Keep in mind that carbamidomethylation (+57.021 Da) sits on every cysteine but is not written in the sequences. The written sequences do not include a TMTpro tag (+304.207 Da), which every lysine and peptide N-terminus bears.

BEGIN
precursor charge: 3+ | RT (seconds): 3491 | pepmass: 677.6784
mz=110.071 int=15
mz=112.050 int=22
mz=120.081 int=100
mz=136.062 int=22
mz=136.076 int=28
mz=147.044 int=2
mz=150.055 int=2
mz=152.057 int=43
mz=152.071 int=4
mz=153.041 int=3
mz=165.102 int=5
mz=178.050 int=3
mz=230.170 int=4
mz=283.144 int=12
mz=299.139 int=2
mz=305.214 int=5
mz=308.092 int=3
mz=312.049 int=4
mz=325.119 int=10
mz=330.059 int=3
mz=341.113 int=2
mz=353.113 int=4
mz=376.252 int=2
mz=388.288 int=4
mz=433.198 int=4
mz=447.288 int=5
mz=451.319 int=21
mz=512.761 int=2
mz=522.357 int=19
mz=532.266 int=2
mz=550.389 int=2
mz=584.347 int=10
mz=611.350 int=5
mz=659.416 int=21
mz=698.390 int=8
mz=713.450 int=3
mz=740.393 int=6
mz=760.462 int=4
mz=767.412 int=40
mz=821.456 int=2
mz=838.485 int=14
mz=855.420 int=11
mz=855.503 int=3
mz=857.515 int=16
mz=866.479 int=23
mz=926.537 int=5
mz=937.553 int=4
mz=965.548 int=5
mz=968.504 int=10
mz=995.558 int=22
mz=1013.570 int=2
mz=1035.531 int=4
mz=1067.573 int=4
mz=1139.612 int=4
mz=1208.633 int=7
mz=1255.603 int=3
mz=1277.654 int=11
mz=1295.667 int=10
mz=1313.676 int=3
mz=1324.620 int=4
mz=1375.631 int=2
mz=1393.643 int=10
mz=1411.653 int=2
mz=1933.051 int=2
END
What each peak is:
  451.319 y1 +K
  611.350 y2 +C
  740.393 y3 +E
  855.420 y4 +D
  968.504 y5 +I
  1067.573 y6 +V
  376.252 b1 +A
  447.288 b2 +A
  584.347 b3 +H
  698.390 b4 +N
  433.198 b5++ +S(+79.97)
  532.266 b7++ +VV
  767.412 b5-H3PO4
  866.479 b6-H3PO4
  965.548 b7-H3PO4
  110.071 Imm-H
  305.214 whole tag
Sequence: AAHNS(+79.97)VVIDECK
ID confidence: 0.99
Not ruled out: none found
Formula: C71[13C]14H142N19[15N]4O29PS
Monoisotopic mass: 2030.0153 Da
Share of listed intensity explained: 27%
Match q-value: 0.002
Measured neutral mass: 2030.013 Da
Termini: one end was not made by the enzyme
Residues whose order the peaks leave open: none

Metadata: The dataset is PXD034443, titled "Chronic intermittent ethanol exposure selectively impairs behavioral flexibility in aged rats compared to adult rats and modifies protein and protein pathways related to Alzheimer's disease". Sample: Rattus norvegicus. The sample: material: hippocampus; time: young adult (8 weeks old at start); extract: phosphopeptide enrichment; tmt mix: ethanol gavage and water gavage rats; fraction: 10. The digestion used trypsin. The instrument in this experiment was Q Exactive HF.